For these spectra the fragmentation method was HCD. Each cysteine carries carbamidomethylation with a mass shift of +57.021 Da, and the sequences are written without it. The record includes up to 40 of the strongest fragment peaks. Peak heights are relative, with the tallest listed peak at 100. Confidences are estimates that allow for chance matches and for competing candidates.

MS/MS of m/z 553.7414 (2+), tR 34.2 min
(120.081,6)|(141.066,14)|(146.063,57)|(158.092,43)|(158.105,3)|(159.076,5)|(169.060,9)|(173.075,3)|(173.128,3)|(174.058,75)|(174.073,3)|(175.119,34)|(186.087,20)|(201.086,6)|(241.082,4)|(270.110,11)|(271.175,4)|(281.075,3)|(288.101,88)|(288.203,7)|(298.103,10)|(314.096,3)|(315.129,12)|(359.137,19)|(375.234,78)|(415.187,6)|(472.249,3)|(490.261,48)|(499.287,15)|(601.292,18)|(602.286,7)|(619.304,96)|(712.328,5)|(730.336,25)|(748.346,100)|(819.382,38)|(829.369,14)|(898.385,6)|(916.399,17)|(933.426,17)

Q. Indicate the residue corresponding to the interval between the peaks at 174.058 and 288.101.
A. Observed 114.043, residue mass 114.043, matched to asparagine (N).

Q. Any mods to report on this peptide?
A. The answer is yes: acetylation on the N-terminus.

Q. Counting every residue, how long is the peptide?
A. The peptide has 9 residues.

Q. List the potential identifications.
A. (+42.01)-MNAEEDSLR [high, 99%]

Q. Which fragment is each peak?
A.
  748.35 y(6)
  619.30 y(5)
  288.10 b(2)
  375.23 y(3)
  174.06 b(1)
  146.06 a(1)
  490.26 y(4)
  158.09 y(1)-NH3
  819.38 y(7)
  175.12 y(1)
  730.34 y(6)-H2O
  186.09 internal-NA
  359.14 b(3)
  601.29 y(5)-H2O
  933.43 y(8)
  916.40 y(8)-NH3
  315.13 internal-NAE
  288.20 y(2)
  201.09 internal-AE
  271.18 y(2)-NH3
  472.25 y(4)-H2O